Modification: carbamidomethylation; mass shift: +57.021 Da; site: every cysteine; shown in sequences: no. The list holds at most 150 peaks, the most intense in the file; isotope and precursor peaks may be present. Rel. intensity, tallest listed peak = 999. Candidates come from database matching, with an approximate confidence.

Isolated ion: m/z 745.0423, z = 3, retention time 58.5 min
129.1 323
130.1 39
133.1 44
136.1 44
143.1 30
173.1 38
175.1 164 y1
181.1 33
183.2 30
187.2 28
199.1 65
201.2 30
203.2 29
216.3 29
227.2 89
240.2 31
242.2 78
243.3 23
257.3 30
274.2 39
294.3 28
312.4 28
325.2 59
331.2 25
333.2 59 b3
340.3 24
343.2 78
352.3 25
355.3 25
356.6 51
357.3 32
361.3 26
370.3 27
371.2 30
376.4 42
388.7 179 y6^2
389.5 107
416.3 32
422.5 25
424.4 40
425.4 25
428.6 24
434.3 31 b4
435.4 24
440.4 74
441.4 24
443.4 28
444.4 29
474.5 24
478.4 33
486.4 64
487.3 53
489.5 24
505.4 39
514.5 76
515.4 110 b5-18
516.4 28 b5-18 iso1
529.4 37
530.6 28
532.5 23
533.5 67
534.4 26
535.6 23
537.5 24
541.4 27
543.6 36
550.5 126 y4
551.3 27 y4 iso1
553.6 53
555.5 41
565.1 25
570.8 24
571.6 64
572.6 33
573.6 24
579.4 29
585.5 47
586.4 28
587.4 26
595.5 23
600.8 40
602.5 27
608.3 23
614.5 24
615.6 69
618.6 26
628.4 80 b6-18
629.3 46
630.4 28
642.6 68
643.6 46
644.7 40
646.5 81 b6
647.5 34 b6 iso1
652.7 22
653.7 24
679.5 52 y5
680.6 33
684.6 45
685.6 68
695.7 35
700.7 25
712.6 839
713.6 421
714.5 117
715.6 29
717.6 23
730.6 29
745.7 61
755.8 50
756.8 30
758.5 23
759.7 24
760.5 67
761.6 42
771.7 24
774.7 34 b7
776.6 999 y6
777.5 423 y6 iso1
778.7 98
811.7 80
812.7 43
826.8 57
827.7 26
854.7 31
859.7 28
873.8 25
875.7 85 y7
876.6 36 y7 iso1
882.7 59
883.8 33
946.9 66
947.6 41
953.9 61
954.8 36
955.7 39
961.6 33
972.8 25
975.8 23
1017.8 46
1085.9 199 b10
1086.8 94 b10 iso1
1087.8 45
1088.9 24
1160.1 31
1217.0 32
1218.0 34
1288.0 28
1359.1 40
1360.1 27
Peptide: GDCTVLKPTLMAAVPEIM(ox)DR
Match confidence: 99%
Modifications: oxidation on M18
Chemical formula: C94H161N25O31S3
Theoretical neutral mass: 2232.0952 Da
Source protein: long-chain-fatty-acid--CoA ligase (ACSL4, A0A0B8RW50)
Position in protein: 320-339
Species: Sus scrofa
Neutral mass: 2232.105 Da
Residues whose order the peaks leave open: G1-C3, V5-L6, P8-L10, M11-A13, I17-D19

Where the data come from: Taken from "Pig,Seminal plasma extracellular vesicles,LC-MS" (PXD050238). Sample origin: Sus scrofa domesticus. Conditions of this sample: strain: Yorkshire; material: seminal plasma extracellular vesicles; extract: ultracentrifugation-isolated vesicles, urea lysis, FASP trypsin digest. Enzyme used for proteolysis: trypsin. Instrument = Orbitrap Fusion; fragmentation = HCD. MS2 resolution: low (0.5 m/z tolerance).